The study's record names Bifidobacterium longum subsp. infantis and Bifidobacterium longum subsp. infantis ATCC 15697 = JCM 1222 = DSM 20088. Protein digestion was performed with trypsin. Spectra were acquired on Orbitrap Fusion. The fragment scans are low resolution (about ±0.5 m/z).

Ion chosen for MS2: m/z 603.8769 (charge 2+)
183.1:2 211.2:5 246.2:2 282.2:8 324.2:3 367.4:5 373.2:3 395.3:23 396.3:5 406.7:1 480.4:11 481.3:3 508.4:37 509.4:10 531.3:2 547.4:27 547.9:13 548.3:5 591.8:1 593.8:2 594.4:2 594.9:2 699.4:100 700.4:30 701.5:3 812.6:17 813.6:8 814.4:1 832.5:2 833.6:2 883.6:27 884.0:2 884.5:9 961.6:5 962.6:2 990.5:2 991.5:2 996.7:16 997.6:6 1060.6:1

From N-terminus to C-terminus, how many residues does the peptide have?
The peptide is 12 residues long.

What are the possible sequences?
  LPIAIPAGVEVK (firm)

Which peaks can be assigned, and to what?
ion	m/z
b2	211.2
b3	324.2
a4	367.4
b4	395.3
b4 isotope	396.3
a5	480.4
b5	508.4
b5 isotope	509.4
y5	531.3
y11++	547.4
y7	699.4
y7 isotope	700.4
y8	812.6
y8 isotope	813.6
y9	883.6
b10	961.6
b10 isotope	962.6
y10	996.7
y10 isotope	997.6
b11	1060.6